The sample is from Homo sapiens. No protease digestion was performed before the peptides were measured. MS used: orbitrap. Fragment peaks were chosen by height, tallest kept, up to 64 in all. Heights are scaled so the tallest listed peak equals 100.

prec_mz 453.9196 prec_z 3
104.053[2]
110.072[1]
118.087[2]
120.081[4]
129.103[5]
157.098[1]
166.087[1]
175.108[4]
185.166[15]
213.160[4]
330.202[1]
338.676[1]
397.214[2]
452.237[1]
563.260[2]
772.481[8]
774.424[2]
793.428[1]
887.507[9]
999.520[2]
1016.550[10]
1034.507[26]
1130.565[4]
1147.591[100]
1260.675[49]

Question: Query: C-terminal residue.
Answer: The residue is leucine or isoleucine (L/I).

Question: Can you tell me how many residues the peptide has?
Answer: 11 residues in total.

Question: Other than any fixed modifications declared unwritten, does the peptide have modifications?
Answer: Negative.

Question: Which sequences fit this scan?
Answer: VLMEDRLTNRL
Conf.: firm, 99%
Next best: none found

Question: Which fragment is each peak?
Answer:
1147.591	y(9)
1260.675	y(10)
185.166	a(2)
1016.550	y(8)
887.507	y(7)
772.481	y(6)
1130.565	y(9)-NH3
213.160	b(2)
104.053	M immonium
999.520	y(8)-NH3